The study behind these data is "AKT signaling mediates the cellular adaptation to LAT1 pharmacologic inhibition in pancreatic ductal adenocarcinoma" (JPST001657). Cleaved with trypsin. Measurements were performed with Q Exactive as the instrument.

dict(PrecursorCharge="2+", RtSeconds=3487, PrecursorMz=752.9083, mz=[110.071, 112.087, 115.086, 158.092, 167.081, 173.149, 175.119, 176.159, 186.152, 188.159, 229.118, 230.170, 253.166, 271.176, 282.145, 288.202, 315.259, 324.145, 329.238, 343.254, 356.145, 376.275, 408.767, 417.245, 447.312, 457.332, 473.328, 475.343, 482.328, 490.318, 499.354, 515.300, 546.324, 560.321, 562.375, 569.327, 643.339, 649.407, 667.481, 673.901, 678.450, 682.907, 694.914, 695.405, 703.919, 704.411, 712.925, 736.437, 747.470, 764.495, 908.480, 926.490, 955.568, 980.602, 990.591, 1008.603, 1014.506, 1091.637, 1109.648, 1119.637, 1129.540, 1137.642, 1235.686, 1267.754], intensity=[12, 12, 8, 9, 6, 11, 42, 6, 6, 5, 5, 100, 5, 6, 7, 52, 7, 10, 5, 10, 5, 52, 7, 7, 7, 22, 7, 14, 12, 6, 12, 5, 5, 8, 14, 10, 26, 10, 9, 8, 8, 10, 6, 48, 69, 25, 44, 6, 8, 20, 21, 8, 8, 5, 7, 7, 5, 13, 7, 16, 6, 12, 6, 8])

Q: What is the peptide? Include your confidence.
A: [TMT6plex]-LRPVS[Phospho]PEEIR
Probability correct: 99%

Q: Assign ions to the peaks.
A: y1 = 175.12 | y2 = 288.20 | y3 = 417.25 | y5 = 643.34 | b1 = 343.25 | b2 = 499.35 | y1-NH3 = 158.09 | y2-NH3 = 271.18 | y8-H3PO4 = 908.48 | b2-NH3 = 482.33 | b4-NH3 = 678.45 | b5-H3PO4 = 764.50 | b7-H3PO4 = 990.59 | b8-H3PO4 = 1119.64 | b8-H3PO4++ = 560.32 | a1 = 315.26 | precursor-H3PO4++ = 703.92 | int. PEE = 356.15 | immonium R-NH3 = 112.09 | whole tag = 230.17

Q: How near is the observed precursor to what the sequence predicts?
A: From the calculated m/z, 752.9079, an error of +0.5 ppm follows.

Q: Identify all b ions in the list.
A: b1 and b2.